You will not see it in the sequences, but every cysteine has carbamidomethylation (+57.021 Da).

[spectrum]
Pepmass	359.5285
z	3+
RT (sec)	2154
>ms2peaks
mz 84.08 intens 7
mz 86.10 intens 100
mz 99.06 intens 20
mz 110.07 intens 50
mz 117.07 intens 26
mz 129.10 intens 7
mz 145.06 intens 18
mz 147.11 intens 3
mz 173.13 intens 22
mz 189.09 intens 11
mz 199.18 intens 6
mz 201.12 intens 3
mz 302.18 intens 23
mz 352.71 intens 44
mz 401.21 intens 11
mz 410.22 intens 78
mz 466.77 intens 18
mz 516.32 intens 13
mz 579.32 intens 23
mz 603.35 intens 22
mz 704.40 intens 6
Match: GSLDTSGVKGR
Estimated confidence: firm
Alternative assignments: none in contention
Precursor mass error: +1.4 ppm
Matched intensity: 79%
Cleavages seen: 5 of 10
Protein's organism: Pseudomonas putida
Order taken from the database: G1-S2, G7-R11
Fragment matches:
ion	m/z
imm(K-NH3)	84.08
imm(L/I)	86.10
a2	117.07
b2	145.06
int. SL-CO	173.13
int. TS	189.09
int. SL	201.12
y6++	302.18
y7++	352.71
y8-H2O++	401.21
y8++	410.22
y9++	466.77
y5	516.32
y6	603.35
y7	704.40

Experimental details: The sample comes from Pseudomonas putida KT2440. The sample: strain: PaW85 (KT2440 isogenic); material: whole cells; genotype: wild type; medium: M9 glucose + casamino acids; time: mid-log phase. Proteins were proteolysed with trypsin. Run on LTQ Orbitrap XL.